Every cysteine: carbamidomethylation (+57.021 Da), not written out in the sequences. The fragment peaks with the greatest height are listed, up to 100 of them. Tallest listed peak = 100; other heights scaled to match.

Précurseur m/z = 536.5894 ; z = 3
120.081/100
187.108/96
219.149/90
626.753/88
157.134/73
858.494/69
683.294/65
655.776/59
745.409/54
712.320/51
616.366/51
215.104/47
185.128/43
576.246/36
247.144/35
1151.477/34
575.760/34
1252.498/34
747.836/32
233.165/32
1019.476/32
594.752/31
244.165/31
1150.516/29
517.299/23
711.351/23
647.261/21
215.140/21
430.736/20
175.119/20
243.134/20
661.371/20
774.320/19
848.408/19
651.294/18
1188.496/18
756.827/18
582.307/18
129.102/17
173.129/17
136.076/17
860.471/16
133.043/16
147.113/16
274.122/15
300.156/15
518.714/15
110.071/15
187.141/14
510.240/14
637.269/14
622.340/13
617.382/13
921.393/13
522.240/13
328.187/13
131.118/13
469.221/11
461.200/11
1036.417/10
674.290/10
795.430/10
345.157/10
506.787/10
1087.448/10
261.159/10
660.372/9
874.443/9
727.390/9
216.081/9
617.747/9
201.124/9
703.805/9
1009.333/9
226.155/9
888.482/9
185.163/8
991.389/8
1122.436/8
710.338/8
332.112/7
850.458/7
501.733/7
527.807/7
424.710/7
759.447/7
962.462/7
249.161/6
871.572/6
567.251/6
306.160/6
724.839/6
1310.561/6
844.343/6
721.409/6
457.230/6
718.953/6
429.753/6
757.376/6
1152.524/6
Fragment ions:
m/z 175.119: y1
m/z 306.160: y2
m/z 469.221: y3
m/z 582.307: y4
m/z 711.351: y5
m/z 848.408: y6
m/z 424.710: y6^2
m/z 962.462: y7
m/z 1019.476: y8
m/z 510.240: y8^2
m/z 1150.516: y9
m/z 575.760: y9^2
m/z 655.776: y10^2
m/z 712.320: y11^2
m/z 747.836: y12^2
m/z 185.128: b2
m/z 501.733: y8-NH3^2
m/z 567.251: y9-NH3^2
m/z 647.261: y10-NH3^2
m/z 703.805: y11-NH3^2
m/z 157.134: a2
m/z 345.157: ALC internal
m/z 110.071: imm(H)
m/z 133.043: imm(C(cam))
m/z 136.076: imm(Y)
First choice: LALCMGNHELYMR (prob. 0.99)
Modifications: only the fixed ones; Elemental formula: C68H110N20O19S3; Error: +2.8 ppm; Bonds covered: 12 of 12; Stretches of unproven order: none

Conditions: Sample source (organism): Mus musculus. Sample conditions: material: primary myoblasts; genotype: floxed control (Tnf flox); time: 2 days differentiation; extract: cytoplasmic protein fraction. enzyme=trypsin. Measured on Orbitrap Exploris 480 (HCD).